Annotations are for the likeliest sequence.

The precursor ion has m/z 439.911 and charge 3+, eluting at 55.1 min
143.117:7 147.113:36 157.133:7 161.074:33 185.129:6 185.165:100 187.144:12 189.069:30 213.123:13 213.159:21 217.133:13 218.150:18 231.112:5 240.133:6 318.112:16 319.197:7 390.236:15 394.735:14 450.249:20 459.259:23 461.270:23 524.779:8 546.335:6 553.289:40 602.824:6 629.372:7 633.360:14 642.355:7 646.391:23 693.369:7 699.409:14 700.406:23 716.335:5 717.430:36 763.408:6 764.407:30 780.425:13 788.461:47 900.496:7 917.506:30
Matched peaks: 147.11 -> y1+, 218.15 -> y2+, 319.20 -> y3+, 390.24 -> y4+, 461.27 -> y5+, 646.39 -> y6+, 717.43 -> y7+, 788.46 -> y8+, 394.74 -> y8++, 917.51 -> y9+, 459.26 -> y9++, 524.78 -> y10++, 553.29 -> y11++, 602.82 -> y12++, 213.16 -> b2+, 629.37 -> y6-NH3+, 699.41 -> y7-H2O+, 700.41 -> y7-NH3+, 900.50 -> y9-NH3+, 450.25 -> y9-H2O++, 185.17 -> a2+, 161.07 -> GM-CO internal, 189.07 -> GM internal, 318.11 -> GME internal
Hits:
#1 LVGMEAAK(+57.02)AATAK: highly likely
Molecular formula: C56H100N16O18S
Intensity explained: 79%
Cleavages seen: 12 of 12
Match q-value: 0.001
Order not fixed by the main ion series: none

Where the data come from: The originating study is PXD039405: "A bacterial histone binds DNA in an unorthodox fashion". Sample details: organism: Bdellovibrio bacteriovorus; material: cells; extract: whole cell extract; method: Q Exactive, HCD, 120 min gradient. Enzyme used for proteolysis: trypsin. These are HCD spectra.